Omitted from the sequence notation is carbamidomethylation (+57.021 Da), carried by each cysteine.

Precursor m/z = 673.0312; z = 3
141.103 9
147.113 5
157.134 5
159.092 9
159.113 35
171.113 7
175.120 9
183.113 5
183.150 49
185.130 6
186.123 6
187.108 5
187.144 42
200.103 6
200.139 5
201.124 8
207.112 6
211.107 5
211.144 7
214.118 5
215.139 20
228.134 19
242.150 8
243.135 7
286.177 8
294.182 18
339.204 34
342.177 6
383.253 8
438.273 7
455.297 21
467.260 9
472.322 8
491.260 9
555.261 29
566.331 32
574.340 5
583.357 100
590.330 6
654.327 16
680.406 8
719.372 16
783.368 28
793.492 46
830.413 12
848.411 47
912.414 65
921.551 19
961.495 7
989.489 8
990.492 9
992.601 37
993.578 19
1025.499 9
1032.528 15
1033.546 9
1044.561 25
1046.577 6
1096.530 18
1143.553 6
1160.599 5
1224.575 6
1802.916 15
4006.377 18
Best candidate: KLNVQPIQAIEEVNM(ox)FK
Estimated confidence: 99%
Other possibilities: none
Modified residues: oxidation on M15; Chemical formula: C90H149N23O27S; Mass error: +0.2 ppm; Share of listed intensity explained: 71%; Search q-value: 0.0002; Order not fixed by the main ion series: K1-V4, N14-M15
Fragment matches: y1+ at 147.113, y2+ at 294.182, y4+ at 555.261, y5+ at 654.327, y6+ at 783.368, y7+ at 912.414, y8+ at 1025.499, y9+ at 1096.530, y10+ at 1224.575, b4+ at 455.297, b5+ at 583.357, b6+ at 680.406, b7+ at 793.492, b8+ at 921.551, b9+ at 992.601, y4-CH4SO+ at 491.260, y5-CH4SO+ at 590.330, y6-CH4SO+ at 719.372, y7-CH4SO+ at 848.411, y8-CH4SO+ at 961.495, y10-CH4SO+ at 1160.599, b3-NH3+ at 339.204, b4-NH3+ at 438.273, b5-NH3+ at 566.331, AI-CO internal at 157.134, PI-CO internal at 183.150, AI internal at 185.130, NV-CO internal at 186.123, QA internal at 200.103, LN-CO internal at 200.139, PI internal at 211.144, NV internal at 214.118, IE-CO internal at 215.139, LN internal at 228.134, IQ internal at 242.150, IE internal at 243.135, NVQ internal at 342.177, QPIQ internal at 467.260

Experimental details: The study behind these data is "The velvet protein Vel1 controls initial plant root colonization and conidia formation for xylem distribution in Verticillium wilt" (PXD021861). Source species: Verticillium dahliae JR2. Recorded for this sample: strain: JR2; material: mycelium; medium: potato dextrose medium; time: 72 h growth; extract: GFP-Trap affinity pull-down. The digestion used trypsin. MS/MS acquired on Q Exactive HF. Fragments with a clear isotope pattern were recalculated as singly charged ions.